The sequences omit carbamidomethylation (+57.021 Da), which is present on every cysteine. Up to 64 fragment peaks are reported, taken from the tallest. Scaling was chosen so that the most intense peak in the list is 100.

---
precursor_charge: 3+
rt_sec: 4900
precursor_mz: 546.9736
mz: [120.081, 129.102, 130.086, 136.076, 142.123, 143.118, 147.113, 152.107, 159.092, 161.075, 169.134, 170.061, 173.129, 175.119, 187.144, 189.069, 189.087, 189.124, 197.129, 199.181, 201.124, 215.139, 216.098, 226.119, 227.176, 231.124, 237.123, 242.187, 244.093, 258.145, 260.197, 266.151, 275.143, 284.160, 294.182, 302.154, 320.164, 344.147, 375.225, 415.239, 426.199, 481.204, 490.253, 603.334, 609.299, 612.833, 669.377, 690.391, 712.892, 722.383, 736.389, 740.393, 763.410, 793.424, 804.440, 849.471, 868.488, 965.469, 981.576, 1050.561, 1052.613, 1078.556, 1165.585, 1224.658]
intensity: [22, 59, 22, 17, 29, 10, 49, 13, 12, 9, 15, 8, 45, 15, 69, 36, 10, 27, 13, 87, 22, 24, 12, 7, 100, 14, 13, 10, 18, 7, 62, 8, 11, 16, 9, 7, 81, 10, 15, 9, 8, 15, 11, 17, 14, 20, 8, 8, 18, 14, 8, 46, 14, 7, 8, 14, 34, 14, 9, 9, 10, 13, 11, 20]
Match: LTSLGDAIKHLDDLK
How sure: near certain
PTMs: none; Molecular formula: C72H123N19O24; Monoisotopic mass: 1637.8988 Da; Precursor mass error: +0.1 ppm; Share of listed intensity explained: 45%; From protein: Hemoglobin subunit gamma-2 (HBG2, P69892); Location: 69-83
Interpreted peaks:
ion	m/z
y1	147.113
y2	260.197
y3	375.225
y4	490.253
y5	603.334
y6	740.393
y7	868.488
y8	981.576
y9	1052.613
y11	1224.658
y11^2	612.833
y12^2	669.377
y13^2	712.892
y14^2	763.410
b2	215.139
y1-H2O	129.102
y1-NH3	130.086
y2-H2O	242.187
y6-H2O	722.383
b2-H2O	197.129
b3-H2O	284.160
a2	187.144
internal GDA	244.093
internal SLG	258.145
internal LDD	344.147
internal HLDD	481.204

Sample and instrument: Species sampled: Homo sapiens. Experimental condition: clinical group: histologically normal; time: fetal; material: liver; extract: basic reversed-phase peptide fractionation; method: basic reversed-phase fractionation, LTQ Orbitrap Elite; fraction: 02. The spectra were recorded with HCD fragmentation.